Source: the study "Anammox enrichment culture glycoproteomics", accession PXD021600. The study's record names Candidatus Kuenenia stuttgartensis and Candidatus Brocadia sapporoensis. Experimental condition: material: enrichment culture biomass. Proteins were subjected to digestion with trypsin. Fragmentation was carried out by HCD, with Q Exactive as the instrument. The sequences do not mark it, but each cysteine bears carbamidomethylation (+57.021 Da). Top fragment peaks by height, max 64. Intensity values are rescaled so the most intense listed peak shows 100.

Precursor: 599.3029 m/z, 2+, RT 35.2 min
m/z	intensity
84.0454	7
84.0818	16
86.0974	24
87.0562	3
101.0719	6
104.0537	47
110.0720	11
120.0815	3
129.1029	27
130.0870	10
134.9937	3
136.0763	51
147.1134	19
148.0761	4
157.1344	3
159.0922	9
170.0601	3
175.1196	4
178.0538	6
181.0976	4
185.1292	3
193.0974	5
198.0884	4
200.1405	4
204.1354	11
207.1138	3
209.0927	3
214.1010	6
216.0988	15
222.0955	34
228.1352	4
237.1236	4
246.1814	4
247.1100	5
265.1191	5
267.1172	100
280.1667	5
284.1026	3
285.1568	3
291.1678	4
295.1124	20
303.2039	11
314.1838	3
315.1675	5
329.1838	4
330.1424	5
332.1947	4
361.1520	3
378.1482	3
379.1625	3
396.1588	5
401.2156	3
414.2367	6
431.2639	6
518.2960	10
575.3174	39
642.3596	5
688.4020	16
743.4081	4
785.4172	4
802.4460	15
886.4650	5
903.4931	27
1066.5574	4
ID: MYTNLGSQGVK [0.99]
Modified residues: none | Elemental formula: C51H84N14O17S | Calculated mass: 1196.5860 Da | Mass error: +4.4 ppm | Intensity explained: 78% | Bonds covered: 10 of 10 | Species: Kuenenia stuttgartiensis | Stretches of unproven order: none
Identified fragments:
84.0454: imm. Q-NH3
84.0818: imm. K-NH3
86.0974: imm. L/I
87.0562: imm. N
101.0719: imm. Q
104.0537: imm. M
129.1029: y(1)-H2O+
130.0870: y(1)-NH3+
136.0763: imm. Y
147.1134: y(1)+
198.0884: int(TN-H2O)
200.1405: int(NL-CO)
216.0988: int(TN)
228.1352: int(NL)
237.1236: int(YT-CO)
246.1814: y(2)+
247.1100: int(YT-H2O)
265.1191: int(YT)
267.1172: a(2)+
285.1568: int(NLG)
295.1124: b(2)+
303.2039: y(3)+
329.1838: int(TNL)
330.1424: int(GSQG)
361.1520: int(YTN-H2O)
378.1482: b(3)-H2O+
379.1625: int(YTN)
396.1588: b(3)+
414.2367: y(4)-NH3+
431.2639: y(4)+
518.2960: y(5)+
575.3174: y(6)+
688.4020: y(7)+
785.4172: y(8)-NH3+
802.4460: y(8)+
886.4650: y(9)-NH3+
903.4931: y(9)+
1066.5574: y(10)+